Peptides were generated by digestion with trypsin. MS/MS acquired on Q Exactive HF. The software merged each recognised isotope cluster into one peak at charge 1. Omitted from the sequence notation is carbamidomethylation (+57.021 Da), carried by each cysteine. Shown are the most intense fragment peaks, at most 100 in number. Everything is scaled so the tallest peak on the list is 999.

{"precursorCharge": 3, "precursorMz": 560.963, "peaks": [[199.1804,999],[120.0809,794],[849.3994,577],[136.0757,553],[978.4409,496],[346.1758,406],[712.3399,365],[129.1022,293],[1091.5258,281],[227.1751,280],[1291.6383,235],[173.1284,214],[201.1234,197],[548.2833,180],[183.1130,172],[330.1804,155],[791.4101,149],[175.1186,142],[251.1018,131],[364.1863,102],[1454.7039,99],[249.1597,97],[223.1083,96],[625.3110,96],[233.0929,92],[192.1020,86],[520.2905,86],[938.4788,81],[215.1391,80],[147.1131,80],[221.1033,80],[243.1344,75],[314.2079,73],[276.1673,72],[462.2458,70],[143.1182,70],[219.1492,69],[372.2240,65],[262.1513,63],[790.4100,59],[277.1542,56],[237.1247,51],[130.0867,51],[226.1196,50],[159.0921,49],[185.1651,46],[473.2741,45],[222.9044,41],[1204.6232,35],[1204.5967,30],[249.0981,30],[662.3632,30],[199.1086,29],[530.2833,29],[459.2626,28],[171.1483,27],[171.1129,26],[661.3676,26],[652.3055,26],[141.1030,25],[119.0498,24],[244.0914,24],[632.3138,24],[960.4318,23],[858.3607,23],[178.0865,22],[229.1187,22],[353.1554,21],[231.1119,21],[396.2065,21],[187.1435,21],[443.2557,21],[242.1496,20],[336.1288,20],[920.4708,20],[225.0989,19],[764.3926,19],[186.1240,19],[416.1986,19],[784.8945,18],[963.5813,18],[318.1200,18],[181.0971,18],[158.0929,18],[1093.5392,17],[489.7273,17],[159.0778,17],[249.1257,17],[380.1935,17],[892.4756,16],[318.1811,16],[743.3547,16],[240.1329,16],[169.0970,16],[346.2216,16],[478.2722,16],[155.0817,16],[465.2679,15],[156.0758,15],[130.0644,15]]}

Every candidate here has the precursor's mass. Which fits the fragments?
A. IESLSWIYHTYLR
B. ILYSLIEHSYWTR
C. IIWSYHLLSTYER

Option B. The b and y ions that match come to 4 for A, 12 for B and 3 for C.

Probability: 99%
Peaks accounted for: 175.1186 (y1), 276.1673 (y2), 462.2458 (y3), 625.3110 (y4), 712.3399 (y5), 849.3994 (y6), 978.4409 (y7), 489.7273 (y7^2), 1091.5258 (y8), 1291.6383 (y10), 1454.7039 (y11), 227.1751 (b2), 158.0929 (y1-NH3), 416.1986 (y6-H2O^2), 960.4318 (y7-H2O), 372.2240 (b3-H2O), 459.2626 (b4-H2O), 199.1804 (a2), 173.1284 (int(SL-CO)), 183.1130 (int(SL-H2O)), 201.1234 (int(SL)), 215.1391 (int(IE-CO)), 223.1083 (int(YS-CO)), 225.0989 (int(HS)), 233.0929 (int(YS-H2O)), 243.1344 (int(IE)), 249.1597 (int(LY-CO)), 251.1018 (int(YS)), 277.1542 (int(LY)), 314.2079 (int(SLI)), 346.1758 (int(LYS-H2O)), 364.1863 (int(LYS)), 380.1935 (int(IEH)), 136.0757 (immonium Y), 159.0921 (immonium W)